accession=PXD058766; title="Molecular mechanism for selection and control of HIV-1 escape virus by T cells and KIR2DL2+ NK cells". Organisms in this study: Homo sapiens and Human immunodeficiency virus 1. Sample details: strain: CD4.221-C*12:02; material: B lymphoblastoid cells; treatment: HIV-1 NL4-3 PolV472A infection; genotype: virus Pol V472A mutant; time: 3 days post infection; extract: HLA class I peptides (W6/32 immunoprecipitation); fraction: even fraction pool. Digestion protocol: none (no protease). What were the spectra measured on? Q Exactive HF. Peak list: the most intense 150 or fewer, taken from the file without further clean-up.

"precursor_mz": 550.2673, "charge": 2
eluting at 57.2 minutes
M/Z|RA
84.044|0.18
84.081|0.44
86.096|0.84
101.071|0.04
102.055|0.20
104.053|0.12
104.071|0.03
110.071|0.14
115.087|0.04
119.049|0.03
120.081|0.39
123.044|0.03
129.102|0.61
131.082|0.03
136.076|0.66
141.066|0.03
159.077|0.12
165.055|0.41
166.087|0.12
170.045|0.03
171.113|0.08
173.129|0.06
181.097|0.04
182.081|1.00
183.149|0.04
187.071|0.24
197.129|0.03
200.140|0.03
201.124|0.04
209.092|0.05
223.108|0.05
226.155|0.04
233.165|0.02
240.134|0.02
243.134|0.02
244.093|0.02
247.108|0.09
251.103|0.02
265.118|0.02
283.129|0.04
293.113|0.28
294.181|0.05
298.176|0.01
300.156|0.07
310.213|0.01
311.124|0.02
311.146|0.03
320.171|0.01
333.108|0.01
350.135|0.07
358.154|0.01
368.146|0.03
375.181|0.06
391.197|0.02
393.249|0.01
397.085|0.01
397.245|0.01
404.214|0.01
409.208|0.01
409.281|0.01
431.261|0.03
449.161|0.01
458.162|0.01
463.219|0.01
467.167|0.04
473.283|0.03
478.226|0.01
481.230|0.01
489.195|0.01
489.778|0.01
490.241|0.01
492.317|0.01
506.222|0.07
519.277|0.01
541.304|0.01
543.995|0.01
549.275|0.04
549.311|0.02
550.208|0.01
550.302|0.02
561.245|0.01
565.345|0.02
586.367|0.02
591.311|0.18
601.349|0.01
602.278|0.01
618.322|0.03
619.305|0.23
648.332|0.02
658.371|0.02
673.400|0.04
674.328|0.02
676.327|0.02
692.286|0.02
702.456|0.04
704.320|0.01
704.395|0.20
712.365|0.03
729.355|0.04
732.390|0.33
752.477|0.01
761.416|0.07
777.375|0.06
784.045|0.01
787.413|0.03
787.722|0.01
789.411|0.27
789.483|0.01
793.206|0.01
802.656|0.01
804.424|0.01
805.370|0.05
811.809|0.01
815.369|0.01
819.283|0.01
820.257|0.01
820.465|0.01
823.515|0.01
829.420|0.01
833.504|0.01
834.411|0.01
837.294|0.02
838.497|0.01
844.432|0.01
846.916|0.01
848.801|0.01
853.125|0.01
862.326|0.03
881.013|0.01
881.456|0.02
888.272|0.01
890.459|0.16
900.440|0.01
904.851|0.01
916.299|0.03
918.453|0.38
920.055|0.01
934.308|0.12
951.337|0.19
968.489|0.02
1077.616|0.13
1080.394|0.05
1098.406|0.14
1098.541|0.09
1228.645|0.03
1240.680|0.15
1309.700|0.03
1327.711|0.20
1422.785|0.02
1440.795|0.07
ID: MSRMILGEY
Est. probability: 0.99
Mods: none | Elemental formula: C47H78N12O14S2 | Monoisotopic mass: 1098.5202 Da | Mass error: -0.1 ppm | Explained intensity: 53% | Bond coverage: 8 of 8 | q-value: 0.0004 | Order taken from the database: none
Peak annotations: 182.081 is y1, 311.124 is y2, 368.146 is y3, 481.230 is y4, 881.456 is y7, 968.489 is y8, 375.181 is b3, 506.222 is b4, 619.305 is b5, 732.390 is b6, 789.411 is b7, 918.453 is b8, 293.113 is y2-H2O, 350.135 is y3-H2O, 463.219 is y4-H2O, 358.154 is b3-NH3, 489.195 is b4-NH3, 602.278 is b5-NH3, 900.440 is b8-H2O, 478.226 is a4, 591.311 is a5, 704.395 is a6, 761.416 is a7, 890.459 is a8, 159.077 is int(GE-CO), 171.113 is int(LG), 187.071 is int(GE), 300.156 is int(LGE), 84.044 is imm. E-H2O, 86.096 is imm. L/I, 102.055 is imm. E, 104.053 is imm. M, 136.076 is imm. Y